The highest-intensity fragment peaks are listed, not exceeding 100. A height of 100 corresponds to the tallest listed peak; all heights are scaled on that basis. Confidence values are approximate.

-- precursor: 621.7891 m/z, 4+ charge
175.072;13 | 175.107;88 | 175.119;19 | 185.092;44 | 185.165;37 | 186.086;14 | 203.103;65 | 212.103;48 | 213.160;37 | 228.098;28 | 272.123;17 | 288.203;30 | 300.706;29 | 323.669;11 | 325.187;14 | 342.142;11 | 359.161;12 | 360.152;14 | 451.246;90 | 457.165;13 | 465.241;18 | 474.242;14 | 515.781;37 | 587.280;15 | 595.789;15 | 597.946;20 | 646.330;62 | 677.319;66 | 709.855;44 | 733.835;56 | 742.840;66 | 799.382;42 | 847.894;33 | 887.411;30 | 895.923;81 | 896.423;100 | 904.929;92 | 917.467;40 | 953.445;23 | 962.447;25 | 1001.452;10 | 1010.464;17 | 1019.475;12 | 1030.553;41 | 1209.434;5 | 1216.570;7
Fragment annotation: y(1) 175.119; y(2) 288.203; y(4)^2 300.706; y(7)^2 474.242; y(9)^2 595.789; y(10)^2 677.319; y(11)^2 742.840; y(12)^2 799.382; y(14)^2 904.929; b(2) 203.103; y(7)-18^2 465.241; y(9)-17^2 587.280; y(11)-18^2 733.835; y(13)-17^2 847.894; y(14)-18^2 895.923; y(14)-17^2 896.423; y(15)-17^2 953.445; y(16)-17^2 1010.464; b(2)-18 185.092; b(3)-18 272.123; a(2) 175.107; internal SS 175.072; internal AN 186.086; internal NP 212.103; internal PNL 325.187; internal SSAN 360.152
Peptide call: TTSSANNPNLMYQDECDRRLR
Probability correct: 99%
Theoretical neutral mass: 2483.1282 Da
Error: -0.3 ppm
Protein match: Probable ATP-dependent RNA helicase DDX17 (Ddx17, Q501J6)

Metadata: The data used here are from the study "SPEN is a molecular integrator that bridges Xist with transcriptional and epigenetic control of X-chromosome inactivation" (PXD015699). The sample is from Mus musculus. Experimental condition: material: nuclear extract; extract: GFP-trap immunoprecipitate. The proteins were cleaved with trypsin. Fragmentation was carried out by HCD, with Q Exactive HF-X as the instrument.